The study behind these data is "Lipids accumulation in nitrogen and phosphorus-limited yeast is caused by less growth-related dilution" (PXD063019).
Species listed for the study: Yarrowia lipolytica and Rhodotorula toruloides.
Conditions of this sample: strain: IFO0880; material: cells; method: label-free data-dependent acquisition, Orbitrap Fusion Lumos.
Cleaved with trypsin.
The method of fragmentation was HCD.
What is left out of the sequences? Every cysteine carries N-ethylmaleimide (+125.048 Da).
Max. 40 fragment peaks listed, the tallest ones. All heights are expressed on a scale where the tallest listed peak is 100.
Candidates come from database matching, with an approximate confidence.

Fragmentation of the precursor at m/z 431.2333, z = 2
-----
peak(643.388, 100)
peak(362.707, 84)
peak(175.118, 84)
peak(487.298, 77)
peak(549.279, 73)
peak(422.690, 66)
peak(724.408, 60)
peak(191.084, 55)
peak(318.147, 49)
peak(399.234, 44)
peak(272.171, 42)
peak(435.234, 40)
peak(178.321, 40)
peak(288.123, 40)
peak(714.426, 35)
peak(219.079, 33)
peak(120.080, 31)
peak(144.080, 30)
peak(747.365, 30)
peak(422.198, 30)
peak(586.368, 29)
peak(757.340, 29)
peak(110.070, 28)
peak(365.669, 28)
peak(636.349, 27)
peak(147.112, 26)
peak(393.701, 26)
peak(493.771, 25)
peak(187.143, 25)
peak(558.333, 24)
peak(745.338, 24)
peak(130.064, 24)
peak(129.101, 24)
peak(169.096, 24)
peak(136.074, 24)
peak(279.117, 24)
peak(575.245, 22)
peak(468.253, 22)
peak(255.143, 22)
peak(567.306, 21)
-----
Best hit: M(+15.99)AGVNVVR (confidence 99%)
Formula: C35H64N12O11S
Monoisotopic mass: 860.4538 Da
Matched intensity: 30%
Bond coverage: 5 of 7
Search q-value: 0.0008
Fragment assignments: 175.118: y1, 487.298: y4, 586.368: y5, 643.388: y6, 714.426: y7, 219.079: b2, 191.084: a2, 399.234: precursor-CH4SO²⁺